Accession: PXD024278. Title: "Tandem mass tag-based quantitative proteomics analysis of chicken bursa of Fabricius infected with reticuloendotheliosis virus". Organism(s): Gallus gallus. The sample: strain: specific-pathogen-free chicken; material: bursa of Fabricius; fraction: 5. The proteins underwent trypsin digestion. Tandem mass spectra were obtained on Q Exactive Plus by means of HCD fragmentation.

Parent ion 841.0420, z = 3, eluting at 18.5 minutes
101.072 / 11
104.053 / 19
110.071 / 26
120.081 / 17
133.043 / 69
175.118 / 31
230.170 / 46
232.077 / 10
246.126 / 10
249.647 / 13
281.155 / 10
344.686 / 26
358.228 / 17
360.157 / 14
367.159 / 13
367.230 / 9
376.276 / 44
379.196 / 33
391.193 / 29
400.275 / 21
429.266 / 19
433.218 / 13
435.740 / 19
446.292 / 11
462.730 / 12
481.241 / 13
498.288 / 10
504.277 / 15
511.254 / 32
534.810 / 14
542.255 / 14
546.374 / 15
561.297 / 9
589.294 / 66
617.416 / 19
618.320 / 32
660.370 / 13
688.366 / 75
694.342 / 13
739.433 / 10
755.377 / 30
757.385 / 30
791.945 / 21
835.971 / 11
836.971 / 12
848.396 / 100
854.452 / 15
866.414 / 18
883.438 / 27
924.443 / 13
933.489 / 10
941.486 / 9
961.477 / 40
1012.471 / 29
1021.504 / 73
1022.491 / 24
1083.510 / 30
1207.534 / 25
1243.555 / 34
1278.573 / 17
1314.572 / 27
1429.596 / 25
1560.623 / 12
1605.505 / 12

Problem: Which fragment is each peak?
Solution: 848.396 is b_5 | 688.366 is b_4 | 133.043 is C(cam) immonium | 589.294 is b_3 | 230.170 is cleaved tag | 961.477 is b_6 | 1243.555 is y_10 | 618.320 is y_5 | 175.118 is y_1 | 755.377 is y_6 | 1083.510 is y_9 | 1012.471 is y_8 | 391.193 is y_3 | 883.438 is y_7 | 1314.572 is y_11 | 110.071 is H immonium | 1207.534 is b_8 | 1429.596 is y_12 | 104.053 is M immonium | 429.266 is b_2 | 866.414 is y_7-NH3 | 358.228 is b_1 | 1278.573 is b_9 | 504.277 is y_4 | 360.157 is internal IMD | 542.255 is y_9^2+ | 660.370 is a_4 | 433.218 is y_7-H2O^2+ | 1560.623 is y_13 | 101.072 is Q immonium | 933.489 is a_6 | 232.077 is internal AC[Carbamidomethyl] | 561.297 is a_3

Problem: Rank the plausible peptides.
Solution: [TMT6plex]-QAC[Carbamidomethyl]VC[Carbamidomethyl]IMDAC[Carbamidomethyl]AEQHNLSER
Estimated probability: 90%
Competing matches: -

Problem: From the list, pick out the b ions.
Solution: b1, b2, b3, b4, b5, b6, b8 and b9.

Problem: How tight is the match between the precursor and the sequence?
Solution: The calculated m/z comes out at 841.0466, for an error of -5.5 ppm.